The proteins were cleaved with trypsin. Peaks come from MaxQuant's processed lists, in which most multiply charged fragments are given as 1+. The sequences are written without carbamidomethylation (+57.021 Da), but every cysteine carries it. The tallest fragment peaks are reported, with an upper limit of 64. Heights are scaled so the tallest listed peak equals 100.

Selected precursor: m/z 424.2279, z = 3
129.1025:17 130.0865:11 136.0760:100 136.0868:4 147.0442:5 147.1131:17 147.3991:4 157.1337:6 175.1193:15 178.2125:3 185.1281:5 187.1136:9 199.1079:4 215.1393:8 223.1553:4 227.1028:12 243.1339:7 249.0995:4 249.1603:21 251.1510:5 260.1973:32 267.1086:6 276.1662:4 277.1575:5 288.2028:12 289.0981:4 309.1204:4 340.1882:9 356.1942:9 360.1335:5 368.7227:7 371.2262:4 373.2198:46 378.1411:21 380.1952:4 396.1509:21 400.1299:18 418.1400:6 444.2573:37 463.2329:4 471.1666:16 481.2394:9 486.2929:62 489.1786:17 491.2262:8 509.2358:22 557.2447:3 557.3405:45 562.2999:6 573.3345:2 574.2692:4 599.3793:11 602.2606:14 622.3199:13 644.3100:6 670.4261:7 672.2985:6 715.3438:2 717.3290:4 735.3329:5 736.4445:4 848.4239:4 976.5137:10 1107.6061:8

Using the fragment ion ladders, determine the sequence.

Since the precursor at m/z 424.2279 has charge 3+, its neutral mass is 1269.662 Da.

The y-ion series, read from the C-terminus, with a start of 19.018 (water plus a proton):
y1 147.1131: +128.0953 = K
y2 260.1973: +113.0842 = L/I
y4 486.2929: +226.0956 = a gap that fits E + P (order open)
y5 599.3793: +113.0864 = L/I
y6 736.4445: +137.0652 = H
y? 1107.6061: +371.1616 = an open gap
From the final y ion to the whole peptide (MH+): 163.06 = Y

b series, read from the N-terminus, starting from a proton (1.007):
b2 277.1575: +276.1502 = a gap that fits L/I + Y (order open)
b? 672.2985: +395.1410 = an open gap

From b 277.1575, y 1107.6061 and the neutral mass: 113.09 = L/I
From b 277.1575, y 736.4445 and the neutral mass: 258.07 = a gap consistent with E + E

Combined: YL[258.07 Da]HL[226.0956 Da]LK. These steps give only the mass of each gap. Each L may be isoleucine.

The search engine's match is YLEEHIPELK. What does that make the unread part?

258.07 = EE (calculated 258.085)
226.0956 = PE (calculated 226.095)
Whole peptide: calculated 1269.661 Da, measured 1269.662.

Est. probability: 99%
Fragment ions:
- y1-H2O, 129.10
- y1-NH3, 130.09
- immonium Y, 136.08
- y1, 147.11
- a2, 249.16
- y2, 260.20
- b2, 277.16
- int(IPE), 340.19
- y6^2, 368.72
- y3-H2O, 371.23
- int(EEH-H2O), 378.14
- int(EHI), 380.20
- int(EEH), 396.15
- y4, 486.29
- int(LEEH), 509.24
- y5, 599.38
- b5, 672.30
- y6, 736.44
- y8-H2O, 976.51
- y9, 1107.61